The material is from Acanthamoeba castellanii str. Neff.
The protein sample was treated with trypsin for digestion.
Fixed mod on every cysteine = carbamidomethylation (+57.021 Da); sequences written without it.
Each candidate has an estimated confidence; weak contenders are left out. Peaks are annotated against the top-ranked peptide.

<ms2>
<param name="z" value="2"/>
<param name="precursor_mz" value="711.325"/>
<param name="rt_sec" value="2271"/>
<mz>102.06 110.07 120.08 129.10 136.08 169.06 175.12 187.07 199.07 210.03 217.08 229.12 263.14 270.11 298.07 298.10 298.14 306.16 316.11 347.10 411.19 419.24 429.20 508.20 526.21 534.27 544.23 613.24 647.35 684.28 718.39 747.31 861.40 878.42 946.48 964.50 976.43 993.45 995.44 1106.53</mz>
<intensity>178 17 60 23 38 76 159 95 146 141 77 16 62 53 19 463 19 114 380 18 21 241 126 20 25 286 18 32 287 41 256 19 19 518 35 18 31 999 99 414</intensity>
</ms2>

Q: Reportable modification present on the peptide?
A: Yep: acetylation on the N-terminus.

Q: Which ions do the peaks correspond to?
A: imm(E) at 102.06; b2-H2O at 169.06; y1 at 175.12; b2 at 187.07; int. SE-H2O at 199.07; int. SE at 217.08; int. LD at 229.12; b3-H2O at 298.10; y2 at 306.16; b3 at 316.11; int. DCA at 347.10; b4-H2O at 411.19; y3 at 419.24; b4 at 429.20; b5-H2O at 526.21; y4 at 534.27; b5 at 544.23; y5 at 647.35; y6 at 718.39; y7-NH3 at 861.40; y7 at 878.42; y8-NH3 at 976.43; y8 at 993.45; y9 at 1106.53

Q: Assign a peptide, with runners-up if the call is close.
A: (ac)-GSELDCALDLMR
Estimated confidence: 0.99

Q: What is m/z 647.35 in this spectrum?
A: m/z 647.35 is labelled y5, which refers to the last 5 residues (LDLMR), charge 1+.